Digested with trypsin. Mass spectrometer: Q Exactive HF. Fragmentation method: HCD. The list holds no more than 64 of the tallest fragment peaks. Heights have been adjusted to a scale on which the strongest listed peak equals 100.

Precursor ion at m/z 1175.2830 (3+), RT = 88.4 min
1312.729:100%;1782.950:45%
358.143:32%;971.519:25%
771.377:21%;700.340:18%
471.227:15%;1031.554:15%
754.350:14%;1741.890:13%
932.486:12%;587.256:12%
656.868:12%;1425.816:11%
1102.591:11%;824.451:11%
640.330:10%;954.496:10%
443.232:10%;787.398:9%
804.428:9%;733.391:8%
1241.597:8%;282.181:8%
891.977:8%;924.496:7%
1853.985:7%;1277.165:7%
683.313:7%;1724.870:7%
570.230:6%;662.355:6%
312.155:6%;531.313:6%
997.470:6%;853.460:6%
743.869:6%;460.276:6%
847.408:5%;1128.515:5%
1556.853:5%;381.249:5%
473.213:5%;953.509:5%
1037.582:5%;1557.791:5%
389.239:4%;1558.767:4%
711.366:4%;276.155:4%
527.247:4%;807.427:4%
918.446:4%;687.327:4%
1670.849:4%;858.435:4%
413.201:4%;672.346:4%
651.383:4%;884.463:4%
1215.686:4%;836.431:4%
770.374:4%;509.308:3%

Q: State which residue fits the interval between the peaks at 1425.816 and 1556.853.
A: The gap amounts to 131.037; the matching residue is methionine (M) at residue mass 131.040.

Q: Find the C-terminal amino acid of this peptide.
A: The residue is lysine (K).

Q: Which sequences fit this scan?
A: LAPVDTNLFPGGFNNLAPEMLPLAVQAAMAAIEK [0.99]

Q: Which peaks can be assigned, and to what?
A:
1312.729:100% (y13);1782.950:45% (y17)
358.143:32% (internal PEM);971.519:25% (b9)
771.377:21% (unknown);700.340:18% (unknown)
471.227:15% (internal PEML);1031.554:15% (y10)
754.350:14% (unknown);1741.890:13% (b17)
932.486:12% (y9);587.256:12% (internal PGGFNN)
656.868:12% (y13++);1425.816:11% (y14)
1102.591:11% (y11);824.451:11% (b8)
640.330:10% (internal PVDTNL);954.496:10% (b9-NH3)
443.232:10% (unknown);787.398:9% (y8-NH3)
804.428:9% (y8);733.391:8% (y7)
1241.597:8% (unknown);282.181:8% (b3)
891.977:8% (y17++);924.496:7% (unknown)
1853.985:7% (y18);1277.165:7% (y25++)
683.313:7% (unknown);1724.870:7% (b17-NH3)
570.230:6% (unknown);662.355:6% (y6)
312.155:6% (internal PVD);531.313:6% (y5)
997.470:6% (unknown);853.460:6% (unknown)
743.869:6% (unknown);460.276:6% (y4)
847.408:5% (unknown);1128.515:5% (unknown)
1556.853:5% (y15);381.249:5% (b4)
473.213:5% (internal PGGFN);953.509:5% (b9-H2O)
1037.582:5% (unknown);1557.791:5% (unknown)
389.239:4% (y3);1558.767:4% (unknown)
711.366:4% (b7);276.155:4% (y2)
527.247:4% (internal PVDTN);807.427:4% (b8-NH3)
918.446:4% (unknown);687.327:4% (unknown)
1670.849:4% (b16);858.435:4% (unknown)
413.201:4% (internal PVDT);672.346:4% (unknown)
651.383:4% (unknown);884.463:4% (unknown)
1215.686:4% (y12);836.431:4% (unknown)
770.374:4% (unknown);509.308:3% (internal PLAVQ)